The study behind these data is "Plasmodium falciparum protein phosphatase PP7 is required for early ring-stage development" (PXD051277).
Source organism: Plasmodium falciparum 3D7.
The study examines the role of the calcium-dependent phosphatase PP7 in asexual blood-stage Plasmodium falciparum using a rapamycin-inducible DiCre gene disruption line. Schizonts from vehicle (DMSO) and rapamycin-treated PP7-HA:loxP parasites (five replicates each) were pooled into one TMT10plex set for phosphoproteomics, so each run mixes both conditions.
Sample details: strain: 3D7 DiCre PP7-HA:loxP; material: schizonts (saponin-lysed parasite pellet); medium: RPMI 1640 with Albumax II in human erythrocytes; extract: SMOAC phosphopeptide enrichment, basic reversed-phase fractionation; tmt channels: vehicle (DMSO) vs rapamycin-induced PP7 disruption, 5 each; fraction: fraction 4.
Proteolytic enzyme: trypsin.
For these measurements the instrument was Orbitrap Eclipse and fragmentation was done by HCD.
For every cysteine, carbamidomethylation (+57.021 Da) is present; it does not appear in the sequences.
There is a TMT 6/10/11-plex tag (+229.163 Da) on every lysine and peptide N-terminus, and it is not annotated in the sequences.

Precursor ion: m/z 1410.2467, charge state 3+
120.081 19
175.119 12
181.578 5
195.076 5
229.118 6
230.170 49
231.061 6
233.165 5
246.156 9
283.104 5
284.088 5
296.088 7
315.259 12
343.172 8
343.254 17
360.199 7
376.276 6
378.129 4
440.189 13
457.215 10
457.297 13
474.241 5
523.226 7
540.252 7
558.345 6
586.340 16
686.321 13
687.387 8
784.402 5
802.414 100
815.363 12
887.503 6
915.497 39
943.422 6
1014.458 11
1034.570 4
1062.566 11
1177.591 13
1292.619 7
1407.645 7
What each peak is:
175.119 → y1 +R
246.156 → y2 +A
360.199 → y3 +N
474.241 → y4 +N
440.189 → y7(2+) +EEM(ox)
343.254 → b1 +I
457.297 → b2 +N
586.340 → b3 +E
687.387 → b4 +T
802.414 → b5 +D
915.497 → b6 +I
1062.566 → b7 +F
1177.591 → b8 +D
1292.619 → b9 +D
1407.645 → b10 +D
343.172 → y3-17
457.215 → y4-17
686.321 → y6-64
815.363 → y7-64
943.422 → y8-64
1014.458 → y9-64
784.402 → b5-18
315.259 → a1
558.345 → a3
887.503 → a6
1034.570 → a7
229.118 → int. DI
231.061 → int. DD
378.129 → int. FDD
120.081 → immonium F
230.170 → whole tag
First choice: INETDIFDDDGQNGVEFLDDES(ph)DEEAQEEM(ox)NNAR (probable)
Modified residues: phosphorylation on S22 and oxidation on M30
Chemical formula: C166[13C]4H256N44[15N]O77PS
Matched intensity: 90%
Cleavages seen: 15 of 33
Source protein: Eukaryotic translation initiation factor 4C (PF3D7_1143400, Q8IHT2)
Species: Plasmodium falciparum